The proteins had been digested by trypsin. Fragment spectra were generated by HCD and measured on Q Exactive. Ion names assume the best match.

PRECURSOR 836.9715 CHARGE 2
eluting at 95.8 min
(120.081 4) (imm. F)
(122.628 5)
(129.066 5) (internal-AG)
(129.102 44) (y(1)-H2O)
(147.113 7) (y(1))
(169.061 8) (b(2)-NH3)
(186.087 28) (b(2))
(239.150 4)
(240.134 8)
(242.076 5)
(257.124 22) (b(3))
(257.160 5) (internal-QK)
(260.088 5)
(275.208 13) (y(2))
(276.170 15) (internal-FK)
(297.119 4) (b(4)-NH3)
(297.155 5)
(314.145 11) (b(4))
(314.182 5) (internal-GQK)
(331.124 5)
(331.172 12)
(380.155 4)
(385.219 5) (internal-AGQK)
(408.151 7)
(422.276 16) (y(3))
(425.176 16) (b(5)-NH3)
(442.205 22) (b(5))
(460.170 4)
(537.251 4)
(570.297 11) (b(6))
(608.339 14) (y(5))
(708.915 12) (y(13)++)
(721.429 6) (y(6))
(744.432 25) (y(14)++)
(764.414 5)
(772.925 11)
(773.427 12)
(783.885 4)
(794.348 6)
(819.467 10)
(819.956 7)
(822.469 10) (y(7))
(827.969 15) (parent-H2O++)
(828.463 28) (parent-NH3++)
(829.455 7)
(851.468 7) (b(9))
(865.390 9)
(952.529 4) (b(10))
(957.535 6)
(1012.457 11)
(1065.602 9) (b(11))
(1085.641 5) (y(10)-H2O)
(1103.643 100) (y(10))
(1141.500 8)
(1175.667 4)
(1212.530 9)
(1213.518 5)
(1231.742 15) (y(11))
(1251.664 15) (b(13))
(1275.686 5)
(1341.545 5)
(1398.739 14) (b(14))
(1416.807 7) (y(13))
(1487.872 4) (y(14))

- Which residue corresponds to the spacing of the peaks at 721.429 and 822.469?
  Observed 101.040, residue mass 101.048, matched to threonine (T).

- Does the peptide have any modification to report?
  No modifications to list.

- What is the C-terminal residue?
  It is lysine (K).

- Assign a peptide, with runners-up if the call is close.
  GQAGQKPALTIGEFKK [0.99]

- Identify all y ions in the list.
  y1, y2, y3, y5, y6, y7, y10, y11, y13 and y14.

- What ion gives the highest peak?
  That's y(10) at m/z 1103.643, in other words the last 10 residues (PALTIGEFKK), charge 1+.